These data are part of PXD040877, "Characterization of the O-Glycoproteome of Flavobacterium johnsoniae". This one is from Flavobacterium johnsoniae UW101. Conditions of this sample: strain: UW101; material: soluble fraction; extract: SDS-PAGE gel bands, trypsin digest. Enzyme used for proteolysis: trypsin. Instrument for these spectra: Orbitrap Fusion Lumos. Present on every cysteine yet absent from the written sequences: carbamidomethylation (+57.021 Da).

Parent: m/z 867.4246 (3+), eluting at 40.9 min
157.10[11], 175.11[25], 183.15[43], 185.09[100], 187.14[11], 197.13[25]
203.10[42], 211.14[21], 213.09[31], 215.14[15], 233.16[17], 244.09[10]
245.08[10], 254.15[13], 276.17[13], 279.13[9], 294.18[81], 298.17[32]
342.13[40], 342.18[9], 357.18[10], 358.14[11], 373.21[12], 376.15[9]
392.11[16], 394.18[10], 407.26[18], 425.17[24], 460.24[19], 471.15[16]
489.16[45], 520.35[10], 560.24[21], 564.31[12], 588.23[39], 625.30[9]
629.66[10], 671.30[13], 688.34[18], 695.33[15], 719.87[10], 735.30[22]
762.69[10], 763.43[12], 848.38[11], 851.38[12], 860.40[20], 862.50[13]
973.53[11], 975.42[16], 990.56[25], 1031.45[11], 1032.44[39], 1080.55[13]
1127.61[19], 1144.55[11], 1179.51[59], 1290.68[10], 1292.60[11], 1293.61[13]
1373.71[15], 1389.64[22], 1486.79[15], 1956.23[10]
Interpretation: TTLPDEM[+15.9949]VFIM[+15.9949]YHQVNELIFK
Confidence in the match: good
Mods: oxidation on M7 and oxidation on M11; Elemental formula: C119H182N26O35S2; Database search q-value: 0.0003; Source protein: Tryptophan 2 3-dioxygenase (Vermilion)-like protein (Fjoh_0731, A5FM08); Taxon: Flavobacterium johnsoniae; Precursor neutral mass: 2599.252 Da
Peak assignments: {"294.18": "y2", "407.26": "y3", "520.35": "y4", "763.43": "y6", "862.50": "y7", "990.56": "y8", "1127.61": "y9", "564.31": "y9^2", "1290.68": "y10", "203.10": "b2", "276.17": "y2-H2O", "973.53": "y8-NH3", "1486.79": "y12-CH4SO", "185.09": "b2-H2O", "298.17": "b3-H2O", "1032.44": "b17-NH3^2", "175.11": "a2", "342.13": "int. PDE", "357.18": "int. NEL", "358.14": "int. EM[+15.9949]V-H2O", "376.15": "int. EM[+15.9949]V", "392.11": "int. DEM[+15.9949]", "394.18": "int. M[+15.9949]VF", "489.16": "int. PDEM[+15.9949]", "588.23": "int. PDEM[+15.9949]V", "735.30": "int. PDEM[+15.9949]VF"}